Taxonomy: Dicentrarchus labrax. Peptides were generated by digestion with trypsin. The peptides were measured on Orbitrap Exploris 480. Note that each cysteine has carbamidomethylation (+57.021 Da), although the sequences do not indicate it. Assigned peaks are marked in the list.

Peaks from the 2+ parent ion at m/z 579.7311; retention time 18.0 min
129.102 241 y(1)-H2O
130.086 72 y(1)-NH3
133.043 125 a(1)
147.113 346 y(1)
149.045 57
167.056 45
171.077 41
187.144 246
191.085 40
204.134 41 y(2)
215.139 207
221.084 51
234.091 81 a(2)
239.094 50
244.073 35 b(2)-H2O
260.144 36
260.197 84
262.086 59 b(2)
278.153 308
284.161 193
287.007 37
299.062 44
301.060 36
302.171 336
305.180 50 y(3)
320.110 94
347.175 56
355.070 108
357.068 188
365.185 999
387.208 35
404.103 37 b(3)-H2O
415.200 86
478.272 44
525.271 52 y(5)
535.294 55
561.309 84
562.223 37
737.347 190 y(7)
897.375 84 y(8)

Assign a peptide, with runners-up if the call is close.
1) CTCPN[Deamidated]GYTGK | 98%

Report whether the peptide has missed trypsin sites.
No, none.

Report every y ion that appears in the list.
y1, y2, y3, y5, y7 and y8.

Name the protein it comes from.
trypsin (HABP2-PROV, E6ZHB9), residues 84 to 93.

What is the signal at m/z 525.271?
m/z 525.271 is identified as y(5), representing the last 5 residues (GYTGK), charge 1+.